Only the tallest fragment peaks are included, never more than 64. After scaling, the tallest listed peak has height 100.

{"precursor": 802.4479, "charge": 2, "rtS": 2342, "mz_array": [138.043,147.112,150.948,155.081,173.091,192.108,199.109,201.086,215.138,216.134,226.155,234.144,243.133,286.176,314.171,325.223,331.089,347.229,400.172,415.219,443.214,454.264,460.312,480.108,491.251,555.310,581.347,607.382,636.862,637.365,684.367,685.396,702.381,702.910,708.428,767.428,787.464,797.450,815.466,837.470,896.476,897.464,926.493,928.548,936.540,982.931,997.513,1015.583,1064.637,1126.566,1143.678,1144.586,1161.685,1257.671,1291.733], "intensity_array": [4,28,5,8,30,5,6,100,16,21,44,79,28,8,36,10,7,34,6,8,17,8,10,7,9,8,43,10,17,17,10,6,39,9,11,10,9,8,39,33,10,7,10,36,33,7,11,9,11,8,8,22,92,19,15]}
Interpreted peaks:
| m/z | ion |
|---|---|
| 147.112 | y1 +K |
| 234.144 | y2 +S |
| 347.229 | y3 +L |
| 460.312 | y4 +L |
| 607.382 | y5 +F |
| 708.428 | y6 +T |
| 837.470 | y7 +E |
| 936.540 | y8 +V |
| 1064.637 | y9 +K |
| 1161.685 | y10 +P |
| 581.347 | y10++ |
| 201.086 | b2 +AE |
| 314.171 | b3 +I |
| 443.214 | b4 +E |
| 767.428 | b7 +PKV |
| 896.476 | b8 +E |
| 997.513 | b9 +T |
| 1144.586 | b10 +F |
| 1257.671 | b11 +L |
| 216.134 | y2-H2O |
| 1143.678 | y10-H2O |
| 636.862 | y11-H2O++ |
| 1126.566 | b10-H2O |
| 173.091 | a2 |
| 286.176 | a3 |
| 415.219 | a4 |
| 215.138 | int EI-CO |
| 226.155 | int PK |
| 243.133 | int EI |
| 325.223 | int PKV |
| 454.264 | int EPKV |
| 491.251 | int ETFL |
| 555.310 | int PKVET |
| 702.381 | int PKVETF |
| 637.365 | y11-H2O++ isotope |
First choice: AEIEPKVETFLLSK, high, 99%
Mods: none
Molecular formula: C74H122N16O23
Precursor error: -3.5 ppm
Cleavages seen: 12 of 13
Protein match: Efflux transporter, RND family, MFP subunit (Fjoh_4286, A5FBW7)
Precursor neutral mass: 1602.881 Da
Residues whose order the peaks leave open: A1-E2

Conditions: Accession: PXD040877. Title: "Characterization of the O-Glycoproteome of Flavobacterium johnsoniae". The biological source of the sample is Flavobacterium johnsoniae UW101. Protease used: trypsin. Recorded on Orbitrap Fusion Lumos.